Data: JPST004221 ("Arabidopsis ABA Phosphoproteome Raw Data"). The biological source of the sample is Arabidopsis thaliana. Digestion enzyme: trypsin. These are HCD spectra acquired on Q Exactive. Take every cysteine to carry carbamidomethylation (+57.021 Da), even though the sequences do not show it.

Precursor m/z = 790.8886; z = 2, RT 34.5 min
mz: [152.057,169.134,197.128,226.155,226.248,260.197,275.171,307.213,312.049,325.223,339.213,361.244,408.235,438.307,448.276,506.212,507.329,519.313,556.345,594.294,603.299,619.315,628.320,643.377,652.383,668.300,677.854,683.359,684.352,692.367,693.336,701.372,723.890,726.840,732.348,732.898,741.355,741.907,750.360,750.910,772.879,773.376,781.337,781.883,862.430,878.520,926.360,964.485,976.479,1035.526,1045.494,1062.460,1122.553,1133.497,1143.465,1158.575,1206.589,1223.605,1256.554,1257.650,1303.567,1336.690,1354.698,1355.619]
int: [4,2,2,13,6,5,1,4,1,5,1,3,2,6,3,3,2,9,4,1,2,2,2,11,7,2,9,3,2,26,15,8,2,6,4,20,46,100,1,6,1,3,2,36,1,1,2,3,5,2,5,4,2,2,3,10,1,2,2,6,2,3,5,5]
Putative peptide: KPVLS[+79.9663]NNNDASTLK - 0.99
Modifications: phosphorylation on S5
Precursor error: +1.2 ppm
Backbone bonds with an ion: 9 of 13
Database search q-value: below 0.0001
Fragment assignments:
ion	m/z
int(PV-CO)	169.134
int(PV)	197.128
b2	226.155
y2	260.197
b3-H2O	307.213
b3	325.223
y3	361.244
b4	438.307
y4	448.276
b5-H3PO4	507.329
y5	519.313
y13-H3PO4(2+)	677.854
y13(2+)	726.840
precursor-H2O(2+)	781.883
y8	862.430
b9-H3PO4	964.485
b10-H3PO4	1035.526
y10-H3PO4	1045.494
b9	1062.460
b11-H3PO4	1122.553
b10	1133.497
y10	1143.465
y11-H3PO4	1158.575
b12-H3PO4	1223.605
y11	1256.554
y12-H3PO4	1257.650
b12-H2O	1303.567
b13-H3PO4	1336.690
y13-H3PO4	1354.698
y12	1355.619